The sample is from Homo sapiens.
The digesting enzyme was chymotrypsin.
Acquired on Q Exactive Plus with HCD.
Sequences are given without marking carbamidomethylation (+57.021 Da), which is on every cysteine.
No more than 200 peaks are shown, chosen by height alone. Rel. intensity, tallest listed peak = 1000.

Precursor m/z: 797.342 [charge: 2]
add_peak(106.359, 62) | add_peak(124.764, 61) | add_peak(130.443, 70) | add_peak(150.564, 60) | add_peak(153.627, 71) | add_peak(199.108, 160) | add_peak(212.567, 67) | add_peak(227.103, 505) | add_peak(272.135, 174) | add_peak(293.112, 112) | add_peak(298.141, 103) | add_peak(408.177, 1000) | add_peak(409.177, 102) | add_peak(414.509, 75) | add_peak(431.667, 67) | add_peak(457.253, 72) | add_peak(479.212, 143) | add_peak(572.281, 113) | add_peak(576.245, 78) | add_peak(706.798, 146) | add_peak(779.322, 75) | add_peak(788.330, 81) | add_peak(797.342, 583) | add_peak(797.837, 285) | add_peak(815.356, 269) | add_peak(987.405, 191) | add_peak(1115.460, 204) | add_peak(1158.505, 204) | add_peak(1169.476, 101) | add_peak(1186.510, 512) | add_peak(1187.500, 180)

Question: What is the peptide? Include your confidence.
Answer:
1. RN[Deamidated]GKDQDGDQAPEY (highly likely, 95%)

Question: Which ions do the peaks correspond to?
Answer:
y(3)	408.177
y(4)	479.212
y(7)	779.322
b(2)	272.135
b(4)	457.253
b(5)	572.281
b(7)	815.356
b(9)	987.405
b(10)	1115.460
b(11)	1186.510
b(13)++	706.798
y(2)-H2O	293.112
b(11)-NH3	1169.476
p-H2O++	788.330
p++	797.342
int(PE-CO)	199.108
int(PE)	227.103
int(APE)	298.141
y(3) isotope	409.177
p++ isotope	797.837